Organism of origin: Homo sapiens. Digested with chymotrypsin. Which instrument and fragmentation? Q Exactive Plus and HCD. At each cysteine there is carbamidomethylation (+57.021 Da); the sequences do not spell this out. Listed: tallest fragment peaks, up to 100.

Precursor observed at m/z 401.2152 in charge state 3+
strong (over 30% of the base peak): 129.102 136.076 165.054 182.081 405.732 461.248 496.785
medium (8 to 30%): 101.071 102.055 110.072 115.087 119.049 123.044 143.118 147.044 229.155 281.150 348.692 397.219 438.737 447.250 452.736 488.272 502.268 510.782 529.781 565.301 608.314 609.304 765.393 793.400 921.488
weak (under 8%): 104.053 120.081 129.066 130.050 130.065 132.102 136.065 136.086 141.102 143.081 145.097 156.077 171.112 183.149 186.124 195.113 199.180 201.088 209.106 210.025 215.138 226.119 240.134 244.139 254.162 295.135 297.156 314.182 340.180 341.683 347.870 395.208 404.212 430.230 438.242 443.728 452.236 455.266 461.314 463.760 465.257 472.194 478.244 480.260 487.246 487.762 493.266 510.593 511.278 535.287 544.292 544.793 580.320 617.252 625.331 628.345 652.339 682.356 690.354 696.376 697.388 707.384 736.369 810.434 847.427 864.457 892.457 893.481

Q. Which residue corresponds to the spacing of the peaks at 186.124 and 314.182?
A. Between the peaks lies a gap of 128.058, matching glutamine (Q), for which the residue mass is 128.059.

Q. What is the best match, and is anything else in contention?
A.
#1 KGQPREPQVY	high

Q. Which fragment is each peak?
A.
* 182.081 = y1
* 281.150 = y2
* 186.124 = b2
* 314.182 = b3
* 696.376 = b6
* 348.692 = b6²⁺
* 397.219 = b7²⁺
* 921.488 = b8
* 461.248 = b8²⁺
* 510.782 = b9²⁺
* 297.156 = b3-NH3
* 340.180 = b6-NH3²⁺
* 452.736 = b8-NH3²⁺
* 502.268 = b9-NH3²⁺
* 395.208 = p-H2O³⁺
* 608.314 = int(PREPQ)
* 707.384 = int(PREPQV)
* 101.071 = immonium Q
* 102.055 = immonium E
* 136.076 = immonium Y

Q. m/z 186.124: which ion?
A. That peak, m/z 186.124, is b2: the first 2 residues (KG), charge 1+.

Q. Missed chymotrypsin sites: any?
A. None.